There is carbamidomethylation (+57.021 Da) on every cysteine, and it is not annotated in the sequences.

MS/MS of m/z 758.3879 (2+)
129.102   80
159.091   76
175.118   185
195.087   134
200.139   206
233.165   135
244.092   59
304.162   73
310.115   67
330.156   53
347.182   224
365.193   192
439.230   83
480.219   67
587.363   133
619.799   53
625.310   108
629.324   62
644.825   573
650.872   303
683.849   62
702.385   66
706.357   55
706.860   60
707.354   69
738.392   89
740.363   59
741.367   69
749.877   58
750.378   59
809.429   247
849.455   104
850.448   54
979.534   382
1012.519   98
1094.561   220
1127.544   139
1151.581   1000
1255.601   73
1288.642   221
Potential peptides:
- NLHGDGIALWYTR - confident, 99%
PTMs: none
Theoretical neutral mass: 1514.7630 Da
Precursor mass error: -1.2 ppm
Backbone bonds with an ion: 9 of 12
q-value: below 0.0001
Observed mass: 1514.761 Da
Order not shown by the fragments: N1-L2, G6-I7, Y11-T12
Ion assignments: 159.091: imm W, 175.118: y1+, 195.087: HG internal, 200.139: a2+, 310.115: HGD internal, 347.182: b3-H2O+, 365.193: b3+, 439.230: y3+, 625.310: y4+, 644.825: y11++, 738.392: y5+, 749.877: precursor-NH3++, 750.378: precursor-NH3++ iso1, 809.429: y6+, 979.534: y8+, 1094.561: y9+, 1151.581: y10+, 1288.642: y11+

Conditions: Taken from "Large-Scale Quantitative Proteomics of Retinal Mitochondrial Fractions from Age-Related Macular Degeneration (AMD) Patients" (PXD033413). The origin of the sample is Homo sapiens. Sample conditions: material: retinal pigment epithelium, organelle-enriched fraction; clinical group: no AMD (Minnesota Grading System stage 1). The peptides come from proteins digested with trypsin. Data acquired on Orbitrap Fusion Lumos.